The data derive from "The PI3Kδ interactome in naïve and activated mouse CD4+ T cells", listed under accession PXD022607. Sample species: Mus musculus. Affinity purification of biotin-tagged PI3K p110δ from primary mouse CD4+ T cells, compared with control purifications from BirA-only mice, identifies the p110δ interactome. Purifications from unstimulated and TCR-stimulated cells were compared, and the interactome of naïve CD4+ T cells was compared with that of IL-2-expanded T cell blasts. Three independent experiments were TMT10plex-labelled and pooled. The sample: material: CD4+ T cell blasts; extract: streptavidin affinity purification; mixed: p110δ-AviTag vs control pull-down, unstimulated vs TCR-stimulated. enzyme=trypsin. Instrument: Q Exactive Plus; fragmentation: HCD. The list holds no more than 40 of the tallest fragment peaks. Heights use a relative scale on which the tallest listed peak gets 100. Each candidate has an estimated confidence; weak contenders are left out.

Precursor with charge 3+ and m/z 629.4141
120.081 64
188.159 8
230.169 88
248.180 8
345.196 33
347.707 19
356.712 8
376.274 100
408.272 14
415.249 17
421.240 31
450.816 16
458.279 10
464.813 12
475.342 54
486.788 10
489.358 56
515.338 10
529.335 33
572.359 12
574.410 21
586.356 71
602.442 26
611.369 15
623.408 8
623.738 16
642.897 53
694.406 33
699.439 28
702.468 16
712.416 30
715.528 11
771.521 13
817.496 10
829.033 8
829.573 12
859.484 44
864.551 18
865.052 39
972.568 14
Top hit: [TMT6plex]-DIK[TMT6plex]LENLIIK[TMT6plex]
Probability correct: 0.99
Modified residues: a TMT 6/10/11-plex tag on the N-terminus, a TMT 6/10/11-plex tag on K3 and a TMT 6/10/11-plex tag on K10 | Calculated monoisotopic mass: 1885.2221 Da | Precursor mass error: -0.8 ppm | Cleavages seen: 9 of 9 | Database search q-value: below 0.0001 | Protein: Protein THEMIS (Themis, Q8BGW0) | Protein positions: 123-132 | Taxon: Mus musculus | Neutral mass: 1885.220 Da | Stretches of unproven order: none
What each peak is:
120.081 64 <unknown>
188.159 8 <unknown>
230.169 88 <tag ion>
248.180 8 <unknown>
345.196 33 <b1>
347.707 19 <unknown>
356.712 8 <unknown>
376.274 100 <y1>
408.272 14 <b3(2+)>
415.249 17 <unknown>
421.240 31 <unknown>
450.816 16 <unknown>
458.279 10 <b2>
464.813 12 <b4(2+)>
475.342 54 <unknown>
486.788 10 <unknown>
489.358 56 <y2>
515.338 10 <unknown>
529.335 33 <b5(2+)>
572.359 12 <unknown>
574.410 21 <unknown>
586.356 71 <b6(2+)>
602.442 26 <y3>
611.369 15 <unknown>
623.408 8 <prec-H2O(3+)>
623.738 16 <prec-NH3(3+)>
642.897 53 <b7(2+)>
694.406 33 <unknown>
699.439 28 <b8(2+)>
702.468 16 <unknown>
712.416 30 <unknown>
715.528 11 <y4>
771.521 13 <y9(2+)>
817.496 10 <unknown>
829.033 8 <unknown>
829.573 12 <y5>
859.484 44 <unknown>
864.551 18 <unknown>
865.052 39 <unknown>
972.568 14 <unknown>